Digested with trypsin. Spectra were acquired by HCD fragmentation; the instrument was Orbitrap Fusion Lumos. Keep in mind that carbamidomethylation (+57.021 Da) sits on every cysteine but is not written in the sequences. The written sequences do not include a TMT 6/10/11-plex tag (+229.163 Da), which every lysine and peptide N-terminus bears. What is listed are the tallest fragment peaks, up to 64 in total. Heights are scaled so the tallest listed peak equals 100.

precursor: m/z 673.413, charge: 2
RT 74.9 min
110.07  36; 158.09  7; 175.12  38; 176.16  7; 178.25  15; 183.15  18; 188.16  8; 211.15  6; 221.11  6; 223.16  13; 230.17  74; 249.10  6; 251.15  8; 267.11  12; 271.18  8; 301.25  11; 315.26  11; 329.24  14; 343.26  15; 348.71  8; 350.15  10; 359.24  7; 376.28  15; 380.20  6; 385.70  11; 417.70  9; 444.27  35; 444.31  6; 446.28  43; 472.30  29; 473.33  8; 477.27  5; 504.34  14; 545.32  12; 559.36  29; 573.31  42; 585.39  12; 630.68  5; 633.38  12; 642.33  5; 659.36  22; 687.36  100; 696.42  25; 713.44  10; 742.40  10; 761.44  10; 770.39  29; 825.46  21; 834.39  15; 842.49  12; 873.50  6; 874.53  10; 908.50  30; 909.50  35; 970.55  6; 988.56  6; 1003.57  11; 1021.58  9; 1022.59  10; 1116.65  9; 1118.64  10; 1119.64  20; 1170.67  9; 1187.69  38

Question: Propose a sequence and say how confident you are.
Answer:
* LELQEQK 99%

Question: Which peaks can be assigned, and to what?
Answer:
- whole tag, 230.17
- b2, 472.30
- b4-17, 696.42
- b5-17, 825.46
- y1, 376.28
- b1, 343.26
- y2, 504.34
- y3, 633.38
- b5, 842.49
- b3, 585.39
- y6, 1003.57
- a1, 315.26
- b4, 713.44
- y4, 761.44
- y5, 874.53
- a2, 444.31
- b6, 970.55
Probably mixed in: VDENM(ox)PLM(ox)EHISALR, 3+, precursor 672.68. Ions: y1 175.12, y3 359.24, b2 444.27, y4 446.28, y5 559.36, b3 573.31, b4 687.36, b5 834.39